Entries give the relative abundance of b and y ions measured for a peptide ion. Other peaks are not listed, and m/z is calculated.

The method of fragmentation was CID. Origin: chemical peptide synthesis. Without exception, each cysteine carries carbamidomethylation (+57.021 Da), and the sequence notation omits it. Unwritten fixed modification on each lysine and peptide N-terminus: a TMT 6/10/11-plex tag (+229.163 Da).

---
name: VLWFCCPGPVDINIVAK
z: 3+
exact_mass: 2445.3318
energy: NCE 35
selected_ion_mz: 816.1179
mz_values: [546.381,447.313,1001.619,376.276,1095.532,773.508,676.411,659.465,628.402,756.426,775.470,935.501,599.374,886.592,1003.016,442.323,1249.606,1445.727,1100.688,329.239,443.800,627.885,836.442,909.976,1059.557,1197.740,1673.838]
intensity_values: [100,64,64,52,45,42,39,21,15,15,15,15,12,12,12,9,9,9,6,3,3,3,3,3,3,3,3]
ion: ["y3","y2","y7","y1","b6","y5","y11^2+","y4","b3","y12^2+","b4","b5","y9^2+","y6","y15^2+","b2","b8","b10","y8","b1","y6^2+","y10^2+","y13^2+","y14^2+","y16^2+","y9","b12"]

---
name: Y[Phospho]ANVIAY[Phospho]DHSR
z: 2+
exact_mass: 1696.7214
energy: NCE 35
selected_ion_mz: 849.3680
mz_values: [399.210,1299.526,757.266,941.469,870.432,828.304,658.280,473.200,1225.536,762.312,514.237,544.237,1184.499,1040.456,1154.499,1436.585,262.151,718.796,1523.617,613.272]
intensity_values: [100,97,93,82,73,60,29,24,18,16,15,13,13,12,12,8,7,5,5,1]
ion: ["y3","b8","y5","b6","b5","y6","b3","b1","y10","b10^2+","y4","b2","b7","y8","y9","b9","y2","b9^2+","b10","y10^2+"]

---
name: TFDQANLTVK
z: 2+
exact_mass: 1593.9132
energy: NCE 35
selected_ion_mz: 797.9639
mz_values: [593.313,1002.615,376.276,576.392,721.372,1019.536,475.344,906.452,874.556,1117.641,1219.652,1264.710,689.476,331.218,1120.584,478.286,803.519,559.324,792.409]
intensity_values: [100,66,39,22,20,15,13,13,12,12,12,12,11,10,10,7,6,2,1]
ion: ["b3","y7","y1","y3","b4","b7","y2","b6","y6","y8","b9","y9","y4","b1","b8","b2","y5","y8^2+","b5"]

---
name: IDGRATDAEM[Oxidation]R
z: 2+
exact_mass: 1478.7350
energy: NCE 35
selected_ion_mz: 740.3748
mz_values: [458.281,958.516,522.234,479.761,1022.468,511.738,637.261,1305.631,569.251,653.319,1158.595,322.154,343.254,451.197,515.303,579.801,671.404,1137.495,369.658,965.447]
intensity_values: [100,78,64,44,42,39,39,39,25,25,19,17,11,6,6,6,6,6,3,3]
ion: ["b2","b7","y4","b7^2+","y9","y9^2+","y5","b10","y10^2+","b10^2+","b9","y2","b1","y3","b3","b9^2+","b4","y10","y6^2+","y8"]

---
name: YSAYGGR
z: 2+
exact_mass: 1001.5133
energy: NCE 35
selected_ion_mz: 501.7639
mz_values: [262.135,480.266,714.366,828.409,610.294,551.303,771.387,175.119,393.234,523.262,452.225,289.162,232.140,226.616]
intensity_values: [100,99,71,70,59,47,40,34,26,18,17,7,3,2]
ion: ["y5^2+","b2","b4","b6","y6","b3","b5","y1","b1","y5","y4","y3","y2","y4^2+"]

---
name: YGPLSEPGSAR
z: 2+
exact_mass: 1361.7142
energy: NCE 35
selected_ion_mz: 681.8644
mz_values: [487.262,876.466,970.495,393.234,913.474,660.392,450.255,747.424,1188.610,703.337,616.305,1117.573,1030.541,816.421]
intensity_values: [100,91,36,19,18,17,15,11,6,5,3,3,2,1]
ion: ["y5","b6","y10","b1","y9","b4","b2","b5","b10","y7","y6","b9","b8","y8"]

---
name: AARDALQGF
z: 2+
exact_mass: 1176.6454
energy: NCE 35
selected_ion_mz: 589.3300
mz_values: [478.280,506.790,322.190,643.372,464.250,827.494,414.250,877.453,357.708,955.552,301.207,351.166,223.108,372.244,535.287,714.410,528.346,806.416,1012.574,166.086]
intensity_values: [100,63,51,29,27,19,16,12,11,9,6,6,5,5,5,5,4,4,3,1]
ion: ["b7^2+","b8^2+","b4^2+","b4","y4","b6","b6^2+","y8","b5^2+","b7","b1","y3","y2","b2","y5","b5","b3","y7","b8","y1"]

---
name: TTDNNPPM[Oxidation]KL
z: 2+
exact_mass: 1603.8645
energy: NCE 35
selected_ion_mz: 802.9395
mz_values: [547.292,775.378,830.501,1058.587,737.392,661.335,733.448,872.431,489.360,944.544,1274.661,331.218,432.266,1116.519,1173.614,636.395,529.797,415.754]
intensity_values: [100,90,57,54,30,16,10,10,9,9,7,6,5,4,4,3,2,1]
ion: ["b3","b5","y5","y7","b9^2+","b4","y4","b6","y2","y6","y9","b1","b2","b8","y8","y3","y7^2+","y5^2+"]

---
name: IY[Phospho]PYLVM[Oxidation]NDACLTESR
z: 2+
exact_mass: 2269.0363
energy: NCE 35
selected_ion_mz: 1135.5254
mz_values: [836.393,1058.552,1434.658,586.284,959.484,1065.463,765.356,951.420,1212.498,1684.767,343.254,605.325,846.400,1424.651,492.241,1927.797,1311.567,1319.631,1205.588,1505.695,964.402,1665.726,391.194,683.337,1778.810,533.235,656.287,712.829,794.361,606.753,842.887,1587.714]
intensity_values: [100,75,42,39,38,35,21,21,21,21,19,19,19,17,15,13,12,11,10,10,8,8,4,4,4,3,3,3,3,2,2,2]
ion: ["y7","b6","b9","b2","b5","y9","y6","y8","y10","y14","b1","y5","b4","y12","y4","y15","y11","b8","b7","b10","y15^2+","b11","y3","b3","b12","y9^2+","y11^2+","y12^2+","y13^2+","y10^2+","y14^2+","y13"]

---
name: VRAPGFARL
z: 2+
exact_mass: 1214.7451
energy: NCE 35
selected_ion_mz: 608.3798
mz_values: [542.833,731.420,485.340,660.383,928.557,556.377,464.782,329.239,444.264,857.519,359.240,429.263,506.309,887.521]
intensity_values: [100,17,12,9,8,6,4,3,3,3,2,2,1,1]
ion: ["b8^2+","y7","b2","y6","b7","b3","b7^2+","b1","y8^2+","b6","y3","b6^2+","y4","y8"]